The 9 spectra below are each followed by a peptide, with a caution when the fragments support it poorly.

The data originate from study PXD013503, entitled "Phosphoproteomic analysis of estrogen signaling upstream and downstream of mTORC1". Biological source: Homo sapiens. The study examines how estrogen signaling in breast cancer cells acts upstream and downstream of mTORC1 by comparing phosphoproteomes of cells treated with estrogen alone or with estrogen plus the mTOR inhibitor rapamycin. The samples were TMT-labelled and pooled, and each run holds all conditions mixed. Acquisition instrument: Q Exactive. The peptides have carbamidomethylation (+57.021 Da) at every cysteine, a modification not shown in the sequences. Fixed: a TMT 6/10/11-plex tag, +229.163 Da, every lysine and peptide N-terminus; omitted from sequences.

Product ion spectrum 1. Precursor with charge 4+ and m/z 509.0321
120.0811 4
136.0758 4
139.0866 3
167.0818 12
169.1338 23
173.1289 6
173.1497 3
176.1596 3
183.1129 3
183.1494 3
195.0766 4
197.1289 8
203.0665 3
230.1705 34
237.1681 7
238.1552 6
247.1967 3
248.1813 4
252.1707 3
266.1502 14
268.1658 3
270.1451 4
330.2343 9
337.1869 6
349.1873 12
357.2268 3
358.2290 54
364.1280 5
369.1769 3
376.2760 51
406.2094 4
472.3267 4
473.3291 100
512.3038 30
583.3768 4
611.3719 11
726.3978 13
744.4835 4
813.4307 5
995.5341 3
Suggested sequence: QPGVDSLS[Phospho]PVASLPK, 0.95
Theoretical neutral mass: 2032.1012 Da; Share of listed intensity explained: 77%; From protein: Zinc finger MYM-type protein 2 (ZMYM2, Q9UBW7); Protein's organism: Homo sapiens
Interpreted peaks: internal-PV-CO at 169.13; internal-PV at 197.13; internal-DS at 203.07; whole tag at 230.17; y2++ at 237.17; internal-PVA at 268.17; a1 at 330.23; b1 at 358.23; internal-S[Phospho]PV at 364.13; internal-PGVD at 369.18; y1 at 376.28; y2 at 473.33; b3 at 512.30; a4 at 583.38; b4 at 611.37; b5 at 726.40; y5 at 744.48; b6 at 813.43; b8-H3PO4 at 995.53

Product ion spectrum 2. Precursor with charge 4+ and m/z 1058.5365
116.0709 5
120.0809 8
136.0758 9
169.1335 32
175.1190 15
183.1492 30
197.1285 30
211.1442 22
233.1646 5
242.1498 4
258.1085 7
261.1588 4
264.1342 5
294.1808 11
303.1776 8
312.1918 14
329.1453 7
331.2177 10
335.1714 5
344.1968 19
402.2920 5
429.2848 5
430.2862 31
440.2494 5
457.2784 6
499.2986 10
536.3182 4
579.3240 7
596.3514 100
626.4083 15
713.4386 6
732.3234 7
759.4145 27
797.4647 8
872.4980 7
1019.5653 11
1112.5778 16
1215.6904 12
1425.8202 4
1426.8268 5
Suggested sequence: unidentified

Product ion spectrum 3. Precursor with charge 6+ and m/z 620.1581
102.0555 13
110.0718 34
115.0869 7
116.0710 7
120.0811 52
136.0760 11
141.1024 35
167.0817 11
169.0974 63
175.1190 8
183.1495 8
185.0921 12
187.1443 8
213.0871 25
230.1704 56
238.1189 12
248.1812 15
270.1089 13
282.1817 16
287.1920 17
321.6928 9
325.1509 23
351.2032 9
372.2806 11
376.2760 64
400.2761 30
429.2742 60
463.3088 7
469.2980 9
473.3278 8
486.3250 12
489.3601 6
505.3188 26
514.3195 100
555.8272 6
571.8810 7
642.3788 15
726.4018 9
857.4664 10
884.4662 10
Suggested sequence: unassigned

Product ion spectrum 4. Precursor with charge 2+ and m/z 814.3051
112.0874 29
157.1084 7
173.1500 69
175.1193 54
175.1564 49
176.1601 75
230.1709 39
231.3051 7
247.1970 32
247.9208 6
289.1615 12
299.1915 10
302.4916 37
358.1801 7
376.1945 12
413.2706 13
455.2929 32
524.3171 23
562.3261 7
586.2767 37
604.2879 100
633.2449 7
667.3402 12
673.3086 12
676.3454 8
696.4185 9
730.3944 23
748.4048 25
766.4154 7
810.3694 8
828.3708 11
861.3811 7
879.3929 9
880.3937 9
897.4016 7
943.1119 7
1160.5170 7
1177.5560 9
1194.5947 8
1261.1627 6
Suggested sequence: S[Phospho]RS[Phospho]HS[Phospho]PMSNR, 0.90 / S[Phospho]RS[Phospho]HSPMS[Phospho]NR, 0.05
The fragments leave the site open.
Theoretical neutral mass: 1626.5979 Da; Share of listed intensity explained: 41%; From protein: Transformer-2 protein homolog alpha (TRA2A, Q13595); Protein's organism: Homo sapiens
Interpreted peaks (first sequence): immonium R-NH3 at 112.09; y1-H2O at 157.11; y1 at 175.12; whole tag at 230.17; y2 at 289.16; y3-H2O at 358.18; y3 at 376.19; b2-H3PO4 at 455.29; y5-H2O at 586.28; y5 at 604.29; y6-H3PO4 at 673.31; y7-H3PO4 at 810.37

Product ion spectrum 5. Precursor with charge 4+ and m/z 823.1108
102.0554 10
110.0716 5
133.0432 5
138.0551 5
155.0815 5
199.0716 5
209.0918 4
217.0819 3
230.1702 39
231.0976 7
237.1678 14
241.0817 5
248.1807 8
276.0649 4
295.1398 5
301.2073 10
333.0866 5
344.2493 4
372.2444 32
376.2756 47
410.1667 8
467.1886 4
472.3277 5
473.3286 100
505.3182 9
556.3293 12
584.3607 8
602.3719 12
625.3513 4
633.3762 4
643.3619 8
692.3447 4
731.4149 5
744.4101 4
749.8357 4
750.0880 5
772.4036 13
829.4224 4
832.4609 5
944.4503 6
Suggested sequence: no reliable match

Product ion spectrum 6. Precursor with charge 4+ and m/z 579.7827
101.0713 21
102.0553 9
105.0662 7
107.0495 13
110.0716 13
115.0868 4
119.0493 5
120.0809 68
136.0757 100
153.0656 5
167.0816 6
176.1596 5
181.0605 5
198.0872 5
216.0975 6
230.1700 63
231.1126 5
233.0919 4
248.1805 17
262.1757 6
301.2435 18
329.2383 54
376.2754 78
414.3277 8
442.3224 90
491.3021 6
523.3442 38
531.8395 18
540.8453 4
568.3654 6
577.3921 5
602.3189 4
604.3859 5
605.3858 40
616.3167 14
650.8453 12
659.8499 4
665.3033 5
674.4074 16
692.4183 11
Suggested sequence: VIYSQPS[Phospho]ARS[Phospho]EGEFK, 0.65 / VIYS[Phospho]QPSARS[Phospho]EGEFK, 0.10 / VIYS[Phospho]QPS[Phospho]ARSEGEFK, 0.10
The fragments leave the site open.
From protein: Junctional adhesion molecule A (F11R, Q9Y624); Protein's organism: Homo sapiens
Interpreted peaks (first sequence): immonium Q at 101.07; immonium E at 102.06; immonium F at 120.08; immonium Y at 136.08; internal-SQ-H2O at 198.09; internal-SQ at 216.10; whole tag at 230.17; y2++ at 262.18; a1 at 301.24; b1 at 329.24; y1 at 376.28; a2 at 414.33; b2 at 442.32; y2 at 523.34; a3 at 577.39; b3 at 605.39; b4-H2O at 674.41; b4 at 692.42

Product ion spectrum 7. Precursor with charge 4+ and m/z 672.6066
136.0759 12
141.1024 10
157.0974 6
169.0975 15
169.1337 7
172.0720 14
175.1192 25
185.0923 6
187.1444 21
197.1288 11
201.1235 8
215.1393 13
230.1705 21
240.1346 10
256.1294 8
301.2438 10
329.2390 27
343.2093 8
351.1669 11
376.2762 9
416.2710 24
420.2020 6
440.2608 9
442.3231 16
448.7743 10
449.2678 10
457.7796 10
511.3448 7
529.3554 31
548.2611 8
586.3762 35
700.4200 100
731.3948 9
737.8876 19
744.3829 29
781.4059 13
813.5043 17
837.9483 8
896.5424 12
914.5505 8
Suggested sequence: no peptide assigned

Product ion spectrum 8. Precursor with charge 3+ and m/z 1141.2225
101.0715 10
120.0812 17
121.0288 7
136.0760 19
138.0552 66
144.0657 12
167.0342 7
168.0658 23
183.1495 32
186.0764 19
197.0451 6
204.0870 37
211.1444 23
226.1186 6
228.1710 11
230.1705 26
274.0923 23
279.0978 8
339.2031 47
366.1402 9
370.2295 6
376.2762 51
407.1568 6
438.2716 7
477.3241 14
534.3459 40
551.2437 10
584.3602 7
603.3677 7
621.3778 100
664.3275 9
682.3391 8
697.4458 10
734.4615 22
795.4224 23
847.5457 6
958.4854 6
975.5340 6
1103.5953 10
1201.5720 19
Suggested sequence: unknown

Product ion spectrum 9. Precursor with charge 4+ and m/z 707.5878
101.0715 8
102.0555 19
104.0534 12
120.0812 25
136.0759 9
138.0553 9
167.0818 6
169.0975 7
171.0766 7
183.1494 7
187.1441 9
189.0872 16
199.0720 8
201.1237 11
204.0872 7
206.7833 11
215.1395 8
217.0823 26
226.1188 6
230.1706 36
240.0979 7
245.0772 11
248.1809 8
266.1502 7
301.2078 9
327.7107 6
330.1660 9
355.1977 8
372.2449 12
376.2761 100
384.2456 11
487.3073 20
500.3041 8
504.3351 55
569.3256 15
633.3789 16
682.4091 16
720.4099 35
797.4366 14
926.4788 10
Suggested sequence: no peptide assigned